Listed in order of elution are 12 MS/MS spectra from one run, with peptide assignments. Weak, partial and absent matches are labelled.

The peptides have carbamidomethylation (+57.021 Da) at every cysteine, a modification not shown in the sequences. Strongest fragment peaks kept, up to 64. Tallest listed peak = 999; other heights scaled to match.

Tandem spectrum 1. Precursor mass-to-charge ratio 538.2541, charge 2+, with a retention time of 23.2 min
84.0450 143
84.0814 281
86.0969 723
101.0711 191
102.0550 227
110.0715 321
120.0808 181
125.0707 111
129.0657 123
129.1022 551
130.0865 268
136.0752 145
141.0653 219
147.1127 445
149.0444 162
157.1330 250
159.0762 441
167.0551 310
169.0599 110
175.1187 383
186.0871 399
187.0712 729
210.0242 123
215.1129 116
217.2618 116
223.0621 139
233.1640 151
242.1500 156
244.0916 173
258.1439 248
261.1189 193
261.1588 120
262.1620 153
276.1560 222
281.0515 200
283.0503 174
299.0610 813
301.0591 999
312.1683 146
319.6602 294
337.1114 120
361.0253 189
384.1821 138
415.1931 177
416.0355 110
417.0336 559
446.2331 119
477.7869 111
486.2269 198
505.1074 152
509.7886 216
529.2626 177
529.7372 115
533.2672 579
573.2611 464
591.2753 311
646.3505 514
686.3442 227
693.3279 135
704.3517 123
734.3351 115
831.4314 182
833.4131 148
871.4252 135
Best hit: NQELEAESR
Confidence in the match: 50%
Lower-ranked matches: anything else (prob. 50%)
Fragment matches: imm(E-H2O) (84.0450); imm(L/I) (86.0969); imm(Q) (101.0711); imm(E) (102.0550); y1+ (175.1187); a2+ (215.1129); parent-NH3++ (529.7372); y5-H2O+ (573.2611); y5+ (591.2753); y6-H2O+ (686.3442); y6+ (704.3517); y7+ (833.4131)

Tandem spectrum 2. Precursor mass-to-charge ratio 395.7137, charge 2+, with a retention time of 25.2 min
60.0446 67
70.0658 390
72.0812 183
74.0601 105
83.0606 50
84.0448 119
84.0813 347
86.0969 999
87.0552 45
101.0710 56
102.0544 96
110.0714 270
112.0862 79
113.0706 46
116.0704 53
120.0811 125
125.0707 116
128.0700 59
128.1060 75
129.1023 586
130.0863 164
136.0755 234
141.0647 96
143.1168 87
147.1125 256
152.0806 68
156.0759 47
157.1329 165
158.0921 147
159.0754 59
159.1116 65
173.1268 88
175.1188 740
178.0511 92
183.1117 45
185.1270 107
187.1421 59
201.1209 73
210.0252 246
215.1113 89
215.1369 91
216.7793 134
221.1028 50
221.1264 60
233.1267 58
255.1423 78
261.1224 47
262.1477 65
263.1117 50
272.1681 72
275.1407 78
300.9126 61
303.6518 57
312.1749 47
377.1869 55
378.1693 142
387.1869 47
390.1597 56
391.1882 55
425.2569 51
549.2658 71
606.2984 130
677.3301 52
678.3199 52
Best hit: unassigned

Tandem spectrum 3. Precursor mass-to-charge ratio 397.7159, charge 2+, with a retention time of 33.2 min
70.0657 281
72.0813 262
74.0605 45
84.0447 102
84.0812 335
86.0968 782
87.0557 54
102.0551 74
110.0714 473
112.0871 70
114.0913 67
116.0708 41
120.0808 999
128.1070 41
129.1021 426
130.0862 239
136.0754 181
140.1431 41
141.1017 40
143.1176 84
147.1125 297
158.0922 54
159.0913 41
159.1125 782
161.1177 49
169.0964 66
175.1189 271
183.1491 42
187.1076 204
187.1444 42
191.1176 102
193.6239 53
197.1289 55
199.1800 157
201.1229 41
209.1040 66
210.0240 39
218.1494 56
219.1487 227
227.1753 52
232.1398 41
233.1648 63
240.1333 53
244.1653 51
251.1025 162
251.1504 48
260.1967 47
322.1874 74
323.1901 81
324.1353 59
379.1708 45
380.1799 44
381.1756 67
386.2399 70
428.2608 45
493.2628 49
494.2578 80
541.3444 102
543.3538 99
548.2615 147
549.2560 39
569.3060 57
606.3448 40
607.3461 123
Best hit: unidentified

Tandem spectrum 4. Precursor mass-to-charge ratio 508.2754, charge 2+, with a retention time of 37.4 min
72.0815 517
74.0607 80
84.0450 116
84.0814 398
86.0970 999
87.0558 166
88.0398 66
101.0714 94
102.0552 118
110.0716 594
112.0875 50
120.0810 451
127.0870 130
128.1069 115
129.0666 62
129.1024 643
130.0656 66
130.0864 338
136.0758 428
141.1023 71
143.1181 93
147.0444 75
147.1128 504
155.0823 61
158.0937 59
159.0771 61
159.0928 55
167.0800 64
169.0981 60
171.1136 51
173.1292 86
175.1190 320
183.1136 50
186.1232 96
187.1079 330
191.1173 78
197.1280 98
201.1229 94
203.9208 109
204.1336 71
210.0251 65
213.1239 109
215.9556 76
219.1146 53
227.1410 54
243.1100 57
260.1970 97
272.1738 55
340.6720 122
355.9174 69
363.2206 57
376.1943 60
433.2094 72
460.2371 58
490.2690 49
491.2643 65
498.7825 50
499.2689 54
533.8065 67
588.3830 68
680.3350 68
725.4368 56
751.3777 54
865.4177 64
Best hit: none found

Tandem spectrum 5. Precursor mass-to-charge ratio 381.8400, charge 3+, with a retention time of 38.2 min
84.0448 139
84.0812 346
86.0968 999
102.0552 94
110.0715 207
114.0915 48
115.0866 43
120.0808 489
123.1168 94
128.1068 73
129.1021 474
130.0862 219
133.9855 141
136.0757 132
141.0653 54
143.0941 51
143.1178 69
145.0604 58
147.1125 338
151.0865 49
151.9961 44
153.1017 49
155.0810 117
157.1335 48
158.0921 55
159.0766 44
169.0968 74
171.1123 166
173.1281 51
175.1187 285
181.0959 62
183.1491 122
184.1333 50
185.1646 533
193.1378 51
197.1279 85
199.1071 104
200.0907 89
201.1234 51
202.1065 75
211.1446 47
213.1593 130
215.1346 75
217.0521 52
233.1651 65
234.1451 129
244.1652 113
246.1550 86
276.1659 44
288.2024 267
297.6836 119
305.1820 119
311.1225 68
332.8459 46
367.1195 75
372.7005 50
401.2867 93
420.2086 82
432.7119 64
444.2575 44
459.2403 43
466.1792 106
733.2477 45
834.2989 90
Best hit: no reliable match

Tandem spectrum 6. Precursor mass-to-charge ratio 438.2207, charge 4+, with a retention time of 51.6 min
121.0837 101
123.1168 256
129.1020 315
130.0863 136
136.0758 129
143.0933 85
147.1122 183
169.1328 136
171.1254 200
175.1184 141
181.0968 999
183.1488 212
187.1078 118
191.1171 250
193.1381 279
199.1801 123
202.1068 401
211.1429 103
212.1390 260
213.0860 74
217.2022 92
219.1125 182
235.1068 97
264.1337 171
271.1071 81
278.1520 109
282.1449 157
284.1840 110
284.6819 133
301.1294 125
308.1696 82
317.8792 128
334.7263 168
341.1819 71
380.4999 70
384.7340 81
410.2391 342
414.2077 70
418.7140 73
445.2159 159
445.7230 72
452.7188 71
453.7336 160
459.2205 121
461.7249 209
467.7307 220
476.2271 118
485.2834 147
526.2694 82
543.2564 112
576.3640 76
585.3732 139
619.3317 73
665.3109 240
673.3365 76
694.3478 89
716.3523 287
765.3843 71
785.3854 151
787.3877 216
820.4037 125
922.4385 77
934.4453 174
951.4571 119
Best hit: unidentified

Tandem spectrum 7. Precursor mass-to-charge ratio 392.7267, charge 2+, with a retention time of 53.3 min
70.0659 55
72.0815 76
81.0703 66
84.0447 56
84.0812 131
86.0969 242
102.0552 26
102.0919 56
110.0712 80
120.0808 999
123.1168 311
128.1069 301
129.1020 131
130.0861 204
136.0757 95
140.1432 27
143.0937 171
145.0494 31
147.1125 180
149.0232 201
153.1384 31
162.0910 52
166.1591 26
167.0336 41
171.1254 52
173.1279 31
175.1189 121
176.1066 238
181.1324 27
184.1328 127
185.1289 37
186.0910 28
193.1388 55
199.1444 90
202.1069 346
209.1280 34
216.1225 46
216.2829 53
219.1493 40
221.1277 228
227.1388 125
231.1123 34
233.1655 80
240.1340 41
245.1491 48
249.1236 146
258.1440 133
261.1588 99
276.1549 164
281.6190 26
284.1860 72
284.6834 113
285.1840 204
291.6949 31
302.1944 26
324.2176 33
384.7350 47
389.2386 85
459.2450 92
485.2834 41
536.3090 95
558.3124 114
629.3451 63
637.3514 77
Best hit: unidentified

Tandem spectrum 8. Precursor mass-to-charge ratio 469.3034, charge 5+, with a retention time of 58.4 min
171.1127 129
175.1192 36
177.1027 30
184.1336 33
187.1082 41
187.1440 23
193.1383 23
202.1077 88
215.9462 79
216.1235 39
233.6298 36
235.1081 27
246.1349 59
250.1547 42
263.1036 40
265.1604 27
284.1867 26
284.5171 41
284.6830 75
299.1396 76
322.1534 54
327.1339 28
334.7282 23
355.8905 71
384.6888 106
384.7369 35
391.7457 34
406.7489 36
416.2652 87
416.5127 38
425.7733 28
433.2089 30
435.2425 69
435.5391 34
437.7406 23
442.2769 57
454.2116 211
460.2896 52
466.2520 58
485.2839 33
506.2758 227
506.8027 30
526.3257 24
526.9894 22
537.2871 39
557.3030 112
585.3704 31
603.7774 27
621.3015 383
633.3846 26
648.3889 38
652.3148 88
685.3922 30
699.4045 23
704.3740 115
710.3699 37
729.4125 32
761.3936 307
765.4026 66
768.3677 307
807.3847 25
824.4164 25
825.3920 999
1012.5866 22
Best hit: no confident match

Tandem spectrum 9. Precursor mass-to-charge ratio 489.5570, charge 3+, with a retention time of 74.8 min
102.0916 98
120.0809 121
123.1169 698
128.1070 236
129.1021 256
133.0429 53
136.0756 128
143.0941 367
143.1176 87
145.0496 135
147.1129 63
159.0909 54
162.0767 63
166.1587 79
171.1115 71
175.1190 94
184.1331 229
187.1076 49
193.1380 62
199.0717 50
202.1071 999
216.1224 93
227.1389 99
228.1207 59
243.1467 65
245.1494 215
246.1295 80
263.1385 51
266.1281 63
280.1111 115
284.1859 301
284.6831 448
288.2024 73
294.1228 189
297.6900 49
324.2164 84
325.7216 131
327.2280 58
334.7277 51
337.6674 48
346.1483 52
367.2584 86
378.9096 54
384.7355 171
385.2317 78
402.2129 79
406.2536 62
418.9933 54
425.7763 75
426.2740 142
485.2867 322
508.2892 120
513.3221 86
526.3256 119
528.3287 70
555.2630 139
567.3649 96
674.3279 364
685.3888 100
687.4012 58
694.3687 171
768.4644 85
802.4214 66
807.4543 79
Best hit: no confident match

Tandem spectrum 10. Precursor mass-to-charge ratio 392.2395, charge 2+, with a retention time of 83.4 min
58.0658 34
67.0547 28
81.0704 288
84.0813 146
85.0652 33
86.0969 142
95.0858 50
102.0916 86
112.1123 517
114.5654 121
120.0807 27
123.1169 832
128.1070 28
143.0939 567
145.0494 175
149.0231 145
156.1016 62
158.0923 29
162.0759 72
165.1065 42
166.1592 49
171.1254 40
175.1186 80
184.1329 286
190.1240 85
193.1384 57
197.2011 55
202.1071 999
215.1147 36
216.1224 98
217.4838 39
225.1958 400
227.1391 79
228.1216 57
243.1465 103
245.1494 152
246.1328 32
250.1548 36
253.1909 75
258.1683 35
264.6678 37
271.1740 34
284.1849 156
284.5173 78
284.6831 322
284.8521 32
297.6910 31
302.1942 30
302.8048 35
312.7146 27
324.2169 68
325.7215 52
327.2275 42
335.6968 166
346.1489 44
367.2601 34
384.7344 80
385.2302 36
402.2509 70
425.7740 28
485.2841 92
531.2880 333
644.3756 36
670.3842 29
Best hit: no reliable match

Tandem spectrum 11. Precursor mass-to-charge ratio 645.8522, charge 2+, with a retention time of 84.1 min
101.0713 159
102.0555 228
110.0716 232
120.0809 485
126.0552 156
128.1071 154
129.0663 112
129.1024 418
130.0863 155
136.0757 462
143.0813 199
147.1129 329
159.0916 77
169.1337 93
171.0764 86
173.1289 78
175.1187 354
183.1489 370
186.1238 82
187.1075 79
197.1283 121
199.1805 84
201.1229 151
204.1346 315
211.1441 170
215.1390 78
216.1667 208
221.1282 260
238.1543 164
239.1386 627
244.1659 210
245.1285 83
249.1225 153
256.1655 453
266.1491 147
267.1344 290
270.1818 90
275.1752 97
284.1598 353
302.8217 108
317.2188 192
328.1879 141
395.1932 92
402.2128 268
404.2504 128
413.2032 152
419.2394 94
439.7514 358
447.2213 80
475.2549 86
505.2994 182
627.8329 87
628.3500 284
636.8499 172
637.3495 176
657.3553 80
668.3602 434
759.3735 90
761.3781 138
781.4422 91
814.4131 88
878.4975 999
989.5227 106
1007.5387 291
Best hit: not identified

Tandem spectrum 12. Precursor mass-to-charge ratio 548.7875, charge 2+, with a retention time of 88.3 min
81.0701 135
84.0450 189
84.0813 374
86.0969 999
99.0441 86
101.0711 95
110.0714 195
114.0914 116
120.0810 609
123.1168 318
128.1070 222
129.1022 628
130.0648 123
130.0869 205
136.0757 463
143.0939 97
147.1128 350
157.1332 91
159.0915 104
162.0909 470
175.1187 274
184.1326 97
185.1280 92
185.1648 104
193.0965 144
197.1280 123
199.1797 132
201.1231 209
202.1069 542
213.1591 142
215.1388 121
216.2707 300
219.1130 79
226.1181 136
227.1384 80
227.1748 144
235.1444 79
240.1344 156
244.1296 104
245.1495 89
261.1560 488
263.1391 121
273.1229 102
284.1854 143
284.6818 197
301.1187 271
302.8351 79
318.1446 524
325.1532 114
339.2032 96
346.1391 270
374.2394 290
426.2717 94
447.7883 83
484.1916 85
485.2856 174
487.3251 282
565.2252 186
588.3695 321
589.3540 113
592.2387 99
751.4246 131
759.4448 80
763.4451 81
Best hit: unknown

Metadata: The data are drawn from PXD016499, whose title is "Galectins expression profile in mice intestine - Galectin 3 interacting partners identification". Biological source: Mus musculus. The sample: strain: C57BL/6; material: jejunum enterocytes. Digestion: trypsin. Fragmentation was carried out by HCD.